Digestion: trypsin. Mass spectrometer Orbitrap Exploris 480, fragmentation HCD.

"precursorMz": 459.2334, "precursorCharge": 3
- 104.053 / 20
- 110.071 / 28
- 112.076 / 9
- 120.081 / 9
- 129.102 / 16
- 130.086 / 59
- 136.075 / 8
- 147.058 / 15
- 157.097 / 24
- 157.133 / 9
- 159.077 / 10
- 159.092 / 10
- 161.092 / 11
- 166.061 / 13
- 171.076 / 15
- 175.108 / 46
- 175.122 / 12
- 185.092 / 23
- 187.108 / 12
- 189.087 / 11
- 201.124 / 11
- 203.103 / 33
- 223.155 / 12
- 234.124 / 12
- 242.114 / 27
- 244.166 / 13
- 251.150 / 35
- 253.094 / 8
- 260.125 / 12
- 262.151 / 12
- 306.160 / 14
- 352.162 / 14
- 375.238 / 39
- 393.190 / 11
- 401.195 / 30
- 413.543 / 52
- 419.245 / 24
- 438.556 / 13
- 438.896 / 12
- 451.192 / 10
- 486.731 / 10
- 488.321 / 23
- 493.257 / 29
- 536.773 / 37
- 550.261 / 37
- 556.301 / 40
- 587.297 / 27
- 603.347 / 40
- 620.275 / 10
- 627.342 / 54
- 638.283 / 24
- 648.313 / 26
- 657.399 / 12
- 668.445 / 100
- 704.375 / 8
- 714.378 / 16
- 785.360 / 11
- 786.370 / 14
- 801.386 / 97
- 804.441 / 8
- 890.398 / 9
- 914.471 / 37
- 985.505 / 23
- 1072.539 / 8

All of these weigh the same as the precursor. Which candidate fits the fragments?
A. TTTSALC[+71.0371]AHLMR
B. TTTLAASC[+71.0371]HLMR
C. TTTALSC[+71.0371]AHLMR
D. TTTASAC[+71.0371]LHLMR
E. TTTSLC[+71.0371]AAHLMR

The peptide is TTTSALC[+71.0371]AHLMR (A).

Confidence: very likely
Fragment matches:
* 104.053 = imm M
* 110.071 = imm H
* 159.077 = SA internal
* 161.092 = TS-28 internal
* 171.076 = TS-18 internal
* 175.108 = a2
* 185.092 = b2-18
* 189.087 = TS internal
* 203.103 = b2
* 223.155 = HL-28 internal
* 242.114 = TSA-18 internal
* 251.150 = HL internal
* 260.125 = TSA internal
* 306.160 = y2
* 401.195 = y6^2
* 419.245 = y3
* 493.257 = y8^2
* 536.773 = y9^2
* 556.301 = y4
* 587.297 = y10^2
* 627.342 = y5
* 801.386 = y6
* 914.471 = y7
* 985.505 = y8
* 1072.539 = y9